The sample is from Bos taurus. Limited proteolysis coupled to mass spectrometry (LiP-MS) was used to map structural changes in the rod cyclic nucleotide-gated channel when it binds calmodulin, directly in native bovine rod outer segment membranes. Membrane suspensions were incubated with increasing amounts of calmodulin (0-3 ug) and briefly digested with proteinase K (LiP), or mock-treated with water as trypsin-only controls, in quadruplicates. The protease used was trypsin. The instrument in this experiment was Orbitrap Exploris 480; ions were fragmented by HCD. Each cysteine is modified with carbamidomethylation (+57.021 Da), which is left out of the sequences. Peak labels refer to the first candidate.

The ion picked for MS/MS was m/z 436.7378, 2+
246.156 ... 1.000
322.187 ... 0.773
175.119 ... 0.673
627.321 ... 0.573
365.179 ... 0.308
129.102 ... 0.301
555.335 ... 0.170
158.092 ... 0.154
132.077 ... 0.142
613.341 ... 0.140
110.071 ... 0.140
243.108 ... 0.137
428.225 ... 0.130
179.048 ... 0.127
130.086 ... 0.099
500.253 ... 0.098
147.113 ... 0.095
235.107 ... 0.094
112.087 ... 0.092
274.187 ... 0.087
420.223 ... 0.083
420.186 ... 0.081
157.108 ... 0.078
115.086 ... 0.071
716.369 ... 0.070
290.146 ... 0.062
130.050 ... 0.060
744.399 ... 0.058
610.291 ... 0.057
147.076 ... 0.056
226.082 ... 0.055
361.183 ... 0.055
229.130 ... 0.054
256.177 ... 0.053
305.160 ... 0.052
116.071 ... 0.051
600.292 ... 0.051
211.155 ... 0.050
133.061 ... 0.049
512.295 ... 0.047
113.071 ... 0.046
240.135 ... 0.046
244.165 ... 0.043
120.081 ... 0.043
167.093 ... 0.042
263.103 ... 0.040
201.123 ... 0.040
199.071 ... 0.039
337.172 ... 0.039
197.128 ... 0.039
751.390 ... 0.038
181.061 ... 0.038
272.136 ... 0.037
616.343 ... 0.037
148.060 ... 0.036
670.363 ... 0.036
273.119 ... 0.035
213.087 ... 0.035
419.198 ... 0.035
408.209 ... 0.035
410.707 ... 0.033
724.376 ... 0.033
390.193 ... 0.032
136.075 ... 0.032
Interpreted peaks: [(175.119, "y1"), (246.156, "y2"), (361.183, "y3"), (243.108, "b2"), (512.295, "b4"), (627.321, "b5"), (157.108, "y1-18"), (158.092, "y1-17"), (229.130, "y2-17"), (500.253, "y4-17"), (613.341, "y5-17"), (226.082, "b2-17"), (610.291, "b5-17"), (305.160, "b5-18^2+"), (428.225, "prec-17^2+"), (272.136, "RD internal"), (112.087, "imm R-17")]
ID: NQIRDAR
Conf.: probable, 90%
Other candidates: none found
Mass error: -1.6 ppm | Share of listed intensity explained: 46% | Backbone bonds with an ion: 4 of 6 | Measured neutral mass: 871.461 Da